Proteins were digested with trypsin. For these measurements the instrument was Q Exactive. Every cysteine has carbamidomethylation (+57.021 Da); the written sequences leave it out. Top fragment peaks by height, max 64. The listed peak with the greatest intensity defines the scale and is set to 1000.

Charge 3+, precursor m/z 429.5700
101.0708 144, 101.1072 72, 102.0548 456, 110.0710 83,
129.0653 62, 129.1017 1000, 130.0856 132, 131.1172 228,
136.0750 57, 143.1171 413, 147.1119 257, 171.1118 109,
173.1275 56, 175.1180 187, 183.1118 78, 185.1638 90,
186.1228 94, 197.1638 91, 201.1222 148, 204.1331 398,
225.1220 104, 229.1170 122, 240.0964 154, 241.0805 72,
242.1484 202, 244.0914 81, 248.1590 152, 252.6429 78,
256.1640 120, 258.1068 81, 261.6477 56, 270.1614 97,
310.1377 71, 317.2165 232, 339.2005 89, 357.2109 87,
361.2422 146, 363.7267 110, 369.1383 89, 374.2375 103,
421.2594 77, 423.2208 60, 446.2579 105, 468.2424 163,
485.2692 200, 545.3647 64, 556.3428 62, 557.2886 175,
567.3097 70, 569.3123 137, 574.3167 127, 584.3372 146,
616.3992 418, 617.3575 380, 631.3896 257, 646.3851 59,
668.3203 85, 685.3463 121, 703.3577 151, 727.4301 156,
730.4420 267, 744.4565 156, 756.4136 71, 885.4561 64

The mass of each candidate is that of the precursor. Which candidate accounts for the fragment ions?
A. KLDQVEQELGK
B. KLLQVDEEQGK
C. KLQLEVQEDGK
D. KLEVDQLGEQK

Chosen: A (KLDQVEQELGK). b and y ions matched in the spectrum: 9 for A, 2 for B, 2 for C and 2 for D.

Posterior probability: 0.99
Assignments: 129.1017 [y(1)-H2O]; 102.0548 [imm(E)]; 204.1331 [y(2)]; 147.1119 [y(1)]; 317.2165 [y(3)]; 485.2692 [b(4)]; 557.2886 [y(5)-NH3]; 468.2424 [b(4)-NH3]; 703.3577 [y(6)]; 584.3372 [b(5)]; 101.0708 [imm(Q)]; 130.0856 [y(1)-NH3]; 574.3167 [y(5)]; 685.3463 [y(6)-H2O]; 446.2579 [y(4)]; 186.1228 [y(2)-H2O]; 339.2005 [b(3)-H2O]; 357.2109 [b(3)]; 101.1072 [a(1)]; 567.3097 [b(5)-NH3]; 556.3428 [a(5)]
Likely co-fragmented peptide: IQAAILTK (2+), giving 242.1484 [b(2)]; 248.1590 [y(2)]; 361.2422 [y(3)]; 545.3647 [y(5)]; 616.3992 [y(6)]; 744.4565 [y(7)]